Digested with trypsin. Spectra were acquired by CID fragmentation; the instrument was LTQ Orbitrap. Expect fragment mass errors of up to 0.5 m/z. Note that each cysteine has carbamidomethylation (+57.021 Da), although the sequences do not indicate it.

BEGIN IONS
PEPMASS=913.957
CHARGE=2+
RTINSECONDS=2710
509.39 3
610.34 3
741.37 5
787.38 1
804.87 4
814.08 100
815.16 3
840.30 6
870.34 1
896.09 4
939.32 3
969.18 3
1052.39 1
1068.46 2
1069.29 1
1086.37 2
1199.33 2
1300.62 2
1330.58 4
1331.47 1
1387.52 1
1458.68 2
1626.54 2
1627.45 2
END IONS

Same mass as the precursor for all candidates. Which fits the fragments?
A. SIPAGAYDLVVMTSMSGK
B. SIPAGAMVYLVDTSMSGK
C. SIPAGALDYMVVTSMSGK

SIPAGAYDLVVMTSMSGK, listed as A. In terms of matched b and y ions, the counts are 12 for A, 8 for B and 8 for C.

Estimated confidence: 0.99
Fragment ions:
ion	m/z
y16++	814.08
y8	840.30
y7	741.37
y12	1330.58
y16-H2O++	804.87
y5	509.39
y6	610.34
y9	939.32
b11-H2O	1068.46
y16	1626.54
b13-H2O	1300.62
y16 13C	1627.45
b14-H2O	1387.52
b9-H2O	870.34
b11-H2O 13C	1069.29
y12 13C	1331.47